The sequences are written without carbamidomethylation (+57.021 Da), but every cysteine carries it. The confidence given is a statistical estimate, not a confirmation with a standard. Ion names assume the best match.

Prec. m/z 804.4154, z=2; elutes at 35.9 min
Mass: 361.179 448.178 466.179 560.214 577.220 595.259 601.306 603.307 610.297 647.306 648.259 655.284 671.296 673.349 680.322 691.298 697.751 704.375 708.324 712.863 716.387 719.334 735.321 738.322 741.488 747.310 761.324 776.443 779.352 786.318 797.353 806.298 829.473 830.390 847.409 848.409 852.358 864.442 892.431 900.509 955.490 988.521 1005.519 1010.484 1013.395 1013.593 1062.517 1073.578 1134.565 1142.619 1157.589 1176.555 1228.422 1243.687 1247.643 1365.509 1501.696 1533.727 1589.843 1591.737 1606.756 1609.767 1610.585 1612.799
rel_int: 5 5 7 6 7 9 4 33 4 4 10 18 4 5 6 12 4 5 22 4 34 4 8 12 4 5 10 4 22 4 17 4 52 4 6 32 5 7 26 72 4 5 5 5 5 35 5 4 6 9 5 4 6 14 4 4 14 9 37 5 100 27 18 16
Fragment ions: 361.179: y3; 603.307: y5; 716.387: y6; 829.473: y7; 900.509: y8; 1013.593: y9; 1142.619: y10; 1243.687: y11; 708.324: b6; 779.352: b7; 892.431: b8; 1005.519: b9; 1134.565: b10; 1247.643: b11; 448.178: b4-H2O; 577.220: b5-H2O; 691.298: b6-NH3; 680.322: a6; 864.442: a8
Assignment: SNYTELALIELGER
Chance of being right: 0.99
Modifications: none; Formula: C70H114N18O25; Calculated mass: 1606.8203 Da; Cleavages seen: 9 of 13; Protein's organism: Periconia digitata; Peptide ends: one end was not made by the enzyme; Residues the ladder does not order: S1-Y3, G12-R14

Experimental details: Sample source (organism): Periconia digitata. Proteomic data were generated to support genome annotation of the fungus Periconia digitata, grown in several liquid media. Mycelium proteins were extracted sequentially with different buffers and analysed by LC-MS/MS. Digest: trypsin. Source instrument: timsTOF Pro.